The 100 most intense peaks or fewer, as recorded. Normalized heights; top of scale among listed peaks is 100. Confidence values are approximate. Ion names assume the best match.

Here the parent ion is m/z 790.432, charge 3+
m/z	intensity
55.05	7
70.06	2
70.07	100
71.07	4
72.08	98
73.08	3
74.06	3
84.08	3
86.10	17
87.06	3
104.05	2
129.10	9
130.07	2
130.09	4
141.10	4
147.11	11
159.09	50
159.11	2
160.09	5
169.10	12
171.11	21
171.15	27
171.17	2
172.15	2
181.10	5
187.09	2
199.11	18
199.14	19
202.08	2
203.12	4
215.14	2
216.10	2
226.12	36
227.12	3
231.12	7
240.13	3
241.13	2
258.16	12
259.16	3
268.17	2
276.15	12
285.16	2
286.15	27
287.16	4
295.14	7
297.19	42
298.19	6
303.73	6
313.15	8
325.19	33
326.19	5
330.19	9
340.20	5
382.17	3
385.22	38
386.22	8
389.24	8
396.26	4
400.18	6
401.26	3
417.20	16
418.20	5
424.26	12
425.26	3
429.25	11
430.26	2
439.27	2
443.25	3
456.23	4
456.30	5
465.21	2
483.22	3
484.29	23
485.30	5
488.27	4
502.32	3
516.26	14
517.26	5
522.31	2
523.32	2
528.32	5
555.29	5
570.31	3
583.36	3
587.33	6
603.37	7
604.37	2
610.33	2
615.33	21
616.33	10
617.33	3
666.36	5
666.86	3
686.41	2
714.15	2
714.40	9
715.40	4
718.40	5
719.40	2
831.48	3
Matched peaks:
147.11	y1 +K
74.06	y1++
276.15	y2 +E
389.24	y3 +I
502.32	y4 +L
603.37	y5 +T
718.40	y6 +D
831.48	y7 +I
666.36	y12++
199.14	b2 +VV
385.22	b3 +W
484.29	b4 +V
615.33	b5 +M
714.40	b6 +V
129.10	y1-H2O
130.09	y1-NH3
130.07	y2-NH3++
171.15	a2
456.30	a4
587.33	a5
686.41	a6
141.10	PA-CO internal
169.10	PA internal
171.11	PT-CO internal
181.10	PT-H2O internal
199.11	PT internal
202.08	NS internal
203.12	VM-CO internal
215.14	TI internal
216.10	TN internal
226.12	PAG internal
231.12	VM internal
268.17	VPA internal
286.15	VW internal
295.14	PTN-H2O internal
313.15	PTN internal
325.19	VPAG internal
330.19	VMV internal
400.18	PTNS internal
417.20	WVM internal
443.25	IDTL internal
516.26	VWVM internal
70.07	P immonium
72.08	V immonium
84.08	K-NH3 immonium
86.10	L/I immonium
87.06	N immonium
104.05	M immonium
159.09	W immonium
71.07	P immonium isotope
73.08	V immonium isotope
160.09	W immonium isotope
172.15	a2 isotope
227.12	PAG internal isotope
287.16	VW internal isotope
326.19	VPAG internal isotope
386.22	b3 isotope
418.20	WVM internal isotope
485.30	b4 isotope
517.26	VWVM internal isotope
616.33	b5 isotope
617.33	b5 2nd isotope
666.86	y12++ isotope
715.40	b6 isotope
719.40	y6 isotope
Ranked matches:
1) VVWVMVPAGVPTNSTIDTLIEK (confidence 0.99)
Chemical formula: C108H177N25O32S
Calculated monoisotopic mass: 2368.2712 Da
Matched intensity: 82%
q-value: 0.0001
Source protein: 6-phosphogluconate dehydrogenase (FTRO_0030920, A0A3F3H2I4)
Position in protein: 64-85
Neutral mass: 2368.274 Da

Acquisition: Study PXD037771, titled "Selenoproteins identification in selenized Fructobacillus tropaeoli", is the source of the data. The sample was obtained from Fructobacillus tropaeoli. Experimental condition: strain: CRL 2034; material: cell-free extract; medium: MRSf; time: 24 h growth; extract: size-exclusion chromatography selenium peak fraction, trypsin digest. Protease used: trypsin. Spectra were acquired by HCD fragmentation; the instrument was Q Exactive HF.